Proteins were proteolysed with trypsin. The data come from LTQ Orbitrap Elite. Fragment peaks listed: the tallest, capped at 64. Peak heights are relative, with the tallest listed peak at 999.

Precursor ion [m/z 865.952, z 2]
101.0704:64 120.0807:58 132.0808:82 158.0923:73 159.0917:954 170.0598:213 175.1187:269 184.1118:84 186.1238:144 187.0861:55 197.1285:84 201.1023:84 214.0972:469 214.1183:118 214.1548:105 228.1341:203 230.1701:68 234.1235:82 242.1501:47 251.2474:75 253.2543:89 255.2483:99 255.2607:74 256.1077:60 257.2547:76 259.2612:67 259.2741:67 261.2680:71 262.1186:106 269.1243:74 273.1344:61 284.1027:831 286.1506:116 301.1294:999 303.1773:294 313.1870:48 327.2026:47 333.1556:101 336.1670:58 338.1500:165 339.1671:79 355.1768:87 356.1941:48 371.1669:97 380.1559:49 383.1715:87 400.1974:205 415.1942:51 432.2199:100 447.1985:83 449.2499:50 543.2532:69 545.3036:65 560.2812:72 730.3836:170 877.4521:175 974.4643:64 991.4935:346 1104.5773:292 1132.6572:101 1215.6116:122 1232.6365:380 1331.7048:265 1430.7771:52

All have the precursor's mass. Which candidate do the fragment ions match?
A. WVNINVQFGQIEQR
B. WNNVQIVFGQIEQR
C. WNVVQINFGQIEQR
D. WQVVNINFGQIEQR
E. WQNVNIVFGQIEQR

It is C, WNVVQINFGQIEQR. Matched b and y fragment ions: 10 for A, 8 for B, 13 for C, 8 for D and 6 for E.

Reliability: confident, 99%
Peak assignments:
  301.1294 b2+
  159.0917 immonium W
  284.1027 b2-NH3+
  1232.6365 y10+
  991.4935 y8+
  303.1773 y2+
  1104.5773 y9+
  175.1187 y1+
  1331.7048 y11+
  400.1974 b3+
  228.1341 int VQ
  877.4521 y7+
  730.3836 y6+
  186.1238 int NV-CO
  1215.6116 y10-NH3+
  214.1183 int NV
  286.1506 y2-NH3+
  262.1186 int NF
  214.1548 int QI-CO
  333.1556 int FGQ
  432.2199 y3+
  383.1715 b3-NH3+
  447.1985 int NFGQ
  234.1235 int NF-CO
  158.0923 y1-NH3+
  545.3036 y4+
  974.4643 y8-NH3+
  101.0704 immonium Q
  273.1344 a2+
  120.0807 immonium F
  1430.7771 y12+
  415.1942 y3-NH3+
  313.1870 int NVV
  356.1941 int QIN
  327.2026 int VVQ
  242.1501 int QI